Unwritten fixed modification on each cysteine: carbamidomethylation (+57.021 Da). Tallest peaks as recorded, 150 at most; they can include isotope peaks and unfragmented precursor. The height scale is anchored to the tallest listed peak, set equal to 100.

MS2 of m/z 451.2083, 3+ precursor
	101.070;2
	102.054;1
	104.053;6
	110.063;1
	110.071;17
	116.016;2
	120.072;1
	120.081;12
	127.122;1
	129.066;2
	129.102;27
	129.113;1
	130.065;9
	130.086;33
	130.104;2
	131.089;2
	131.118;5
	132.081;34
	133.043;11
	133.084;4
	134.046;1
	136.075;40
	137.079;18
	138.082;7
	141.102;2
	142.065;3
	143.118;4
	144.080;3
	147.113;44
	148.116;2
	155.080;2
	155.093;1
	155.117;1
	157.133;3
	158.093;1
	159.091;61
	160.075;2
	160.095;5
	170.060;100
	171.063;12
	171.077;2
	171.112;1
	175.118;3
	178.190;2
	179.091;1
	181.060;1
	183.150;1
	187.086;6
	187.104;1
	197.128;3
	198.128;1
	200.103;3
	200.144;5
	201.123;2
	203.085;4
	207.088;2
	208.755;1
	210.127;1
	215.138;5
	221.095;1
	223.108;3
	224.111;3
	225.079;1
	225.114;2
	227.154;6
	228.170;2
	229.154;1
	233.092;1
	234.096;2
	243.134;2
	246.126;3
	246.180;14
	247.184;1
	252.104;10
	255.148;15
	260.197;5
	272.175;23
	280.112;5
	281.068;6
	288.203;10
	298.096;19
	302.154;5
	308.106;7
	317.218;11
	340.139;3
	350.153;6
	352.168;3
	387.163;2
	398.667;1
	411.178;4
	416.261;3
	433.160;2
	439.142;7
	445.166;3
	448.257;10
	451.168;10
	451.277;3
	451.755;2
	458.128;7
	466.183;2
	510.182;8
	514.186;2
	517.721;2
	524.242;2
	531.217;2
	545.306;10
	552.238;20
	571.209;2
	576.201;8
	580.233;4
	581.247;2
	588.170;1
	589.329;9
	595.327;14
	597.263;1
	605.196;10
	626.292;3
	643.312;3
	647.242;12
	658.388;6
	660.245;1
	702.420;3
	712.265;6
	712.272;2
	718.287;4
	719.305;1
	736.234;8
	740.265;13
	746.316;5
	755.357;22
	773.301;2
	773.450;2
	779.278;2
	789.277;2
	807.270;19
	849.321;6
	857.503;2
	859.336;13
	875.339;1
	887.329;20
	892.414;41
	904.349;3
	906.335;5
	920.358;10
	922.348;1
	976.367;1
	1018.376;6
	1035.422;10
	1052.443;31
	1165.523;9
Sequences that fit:
  WICHCFMAVK, probability 99%
Elemental formula: C61H90N16O13S3; Theoretical neutral mass: 1350.6035 Da; Error: -0.3 ppm; Matched intensity: 42%; Bond coverage: 9 of 9; Observed mass: 1350.603 Da; Order taken from the database: none
Fragment assignments: imm(M) (104.053); imm(H) (110.071); imm(F) (120.081); y(1)-H2O (129.102); y(1)-NH3 (130.086); y(1)-NH3 M+1 (131.089); imm(C(cam)) (133.043); imm(C(cam)) M+1 (134.046); y(1) (147.113); y(1) M+1 (148.116); imm(W) (159.091); imm(W) M+1 (160.095); y(2)-H2O (228.170); y(2)-NH3 (229.154); y(2) (246.180); y(2) M+1 (247.184); a(2) (272.175); internal-MAV (302.154); y(3) (317.218); internal-FMA (350.153); internal-ICH (411.178); internal-CFM (439.142); internal-HCF (445.166); y(4) (448.257); internal-CHC (458.128); internal-CFMA (510.182); internal-ICHC (571.209); internal-HCFM (576.201); y(5) (595.327); b(4) (597.263); internal-CHCF (605.196); y(6) (755.357); y(7) (892.414); b(6) (904.349); y(8)-NH3 (1035.422); y(8) (1052.443); y(9) (1165.523)

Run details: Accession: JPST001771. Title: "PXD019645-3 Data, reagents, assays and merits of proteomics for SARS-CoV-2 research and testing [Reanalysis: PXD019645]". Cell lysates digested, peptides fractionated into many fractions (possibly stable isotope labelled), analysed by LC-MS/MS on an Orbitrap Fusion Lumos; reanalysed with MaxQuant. Sample details: material: cells. The digestion used trypsin. Instrument = Orbitrap Fusion Lumos.